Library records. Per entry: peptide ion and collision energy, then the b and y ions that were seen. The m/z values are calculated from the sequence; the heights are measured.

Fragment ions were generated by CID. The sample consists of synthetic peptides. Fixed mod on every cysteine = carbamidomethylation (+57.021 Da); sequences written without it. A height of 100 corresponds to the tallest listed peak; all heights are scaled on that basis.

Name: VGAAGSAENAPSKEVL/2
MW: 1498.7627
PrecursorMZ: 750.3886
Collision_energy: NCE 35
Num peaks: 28
231.170 2 y2
299.171 2 b4
443.225 2 b6
488.308 5 y4
514.262 3 b7
570.786 2 b13++
572.796 3 y11++
575.340 2 y5
601.307 3 y12++
635.307 72 b14++
636.825 3 y13++
643.305 5 b8
672.393 29 y6
684.841 100 b15++
700.854 3 y15++
743.430 3 y7
757.348 2 b9
828.385 20 b10
857.473 4 y8
925.437 1 b11
986.515 4 y9
1012.469 7 b12
1057.552 3 y10
1140.564 6 b13
1144.584 3 y11
1201.606 4 y12
1269.607 13 b14
1272.643 2 y13

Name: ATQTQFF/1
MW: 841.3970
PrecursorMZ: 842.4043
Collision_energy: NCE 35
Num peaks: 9
301.151 3 b3
313.155 4 y2
402.198 13 b4
441.213 10 y3
530.257 54 b5
542.261 8 y4
670.320 44 y5
677.325 100 b6
771.367 3 y6

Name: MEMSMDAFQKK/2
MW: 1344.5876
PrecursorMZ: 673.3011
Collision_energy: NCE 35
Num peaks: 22
261.090 25 b2
275.208 3 y2
392.131 8 b3
403.266 4 y3
434.223 2 y7++
477.739 4 y8++
479.163 5 b4
543.260 100 y9++
550.335 9 y4
607.781 21 y10++
610.203 3 b5
621.372 41 y5
725.230 14 b6
736.399 29 y6
796.267 2 b7
867.439 26 y7
943.336 4 b8
954.471 56 y8
1071.394 4 b9
1085.512 52 y9
1199.489 6 b10
1214.554 6 y10

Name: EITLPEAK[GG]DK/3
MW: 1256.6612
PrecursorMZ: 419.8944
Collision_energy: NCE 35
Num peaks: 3
401.209 100 y6++
457.751 7 y7++
508.275 13 y8++

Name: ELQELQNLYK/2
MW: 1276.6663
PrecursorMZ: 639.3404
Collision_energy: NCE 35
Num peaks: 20
243.134 5 b2
310.176 36 y2
333.184 1 y5++
371.193 18 b3
389.727 2 y6++
423.260 11 y3
454.248 4 y7++
500.235 15 b4
518.277 100 y8++
537.303 57 y4
574.819 11 y9++
613.319 17 b5
665.362 73 y5
741.378 6 b6
778.446 50 y6
855.421 3 b7
907.488 61 y7
968.505 8 b8
1035.547 16 y8
1131.568 13 b9

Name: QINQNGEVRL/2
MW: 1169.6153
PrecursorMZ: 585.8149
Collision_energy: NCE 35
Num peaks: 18
242.150 12 b2
288.203 66 y2
344.193 5 y6++
356.193 12 b3
387.271 54 y3
408.222 9 y7++
465.244 33 y8++
484.251 7 b4
516.314 13 y4
520.268 100 b9++
521.786 6 y9++
573.336 41 y5
598.294 4 b5
687.378 44 y6
784.358 6 b7
815.437 11 y7
883.427 6 b8
929.480 46 y8

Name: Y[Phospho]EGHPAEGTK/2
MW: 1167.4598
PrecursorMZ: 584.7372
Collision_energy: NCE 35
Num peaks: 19
301.661 2 y6++
305.182 9 y3
370.190 2 y7++
373.080 8 b2
398.701 22 y8++
434.225 7 y4
461.161 1 b8++
463.222 7 y9++
505.262 6 y5
511.684 3 b9++
567.160 100 b4
602.314 99 y6
664.213 2 b5
735.250 4 b6
739.373 5 y7
796.395 27 y8
864.292 15 b7
921.314 2 b8
1022.362 3 b9

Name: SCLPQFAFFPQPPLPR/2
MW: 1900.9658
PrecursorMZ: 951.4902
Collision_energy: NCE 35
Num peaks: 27
272.172 1 y2
361.154 2 b3
385.256 1 y3
458.207 1 b4
482.309 2 y4
549.808 1 y9++
579.361 52 y5
585.327 2 y10++
586.265 3 b5
658.861 3 y11++
707.420 4 y6
722.890 4 y12++
733.334 14 b6
771.417 60 y13++
804.473 100 y7
827.959 15 y14++
907.974 19 y15++
1098.609 88 y9
1169.647 29 y10
1195.560 4 b10
1316.715 15 y11
1323.619 39 b11
1420.672 3 b12
1444.774 3 y12
1541.826 11 y13
1630.809 8 b14
1727.861 3 b15

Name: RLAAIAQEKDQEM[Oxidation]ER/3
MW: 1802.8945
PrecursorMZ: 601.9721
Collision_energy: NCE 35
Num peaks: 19
412.267 19 b4
451.197 19 y3
476.214 31 y7++
525.351 75 b5
540.735 19 y8++
548.809 75 b10++
596.388 88 b6
640.283 6 y10++
677.360 12 b12++
696.825 6 y11++
708.298 44 y5
724.446 62 b7
815.399 12 b14++
823.325 100 y6
824.404 44 y14++
853.489 81 b8
951.420 25 y7
981.584 6 b9
1080.463 12 y8

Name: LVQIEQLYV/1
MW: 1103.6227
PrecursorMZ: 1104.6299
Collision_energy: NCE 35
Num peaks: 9
454.302 3 b4
522.292 2 y4
583.345 6 b5
651.335 3 y5
711.404 13 b6
764.419 1 y6
824.488 71 b7
892.477 2 y7
987.551 100 b8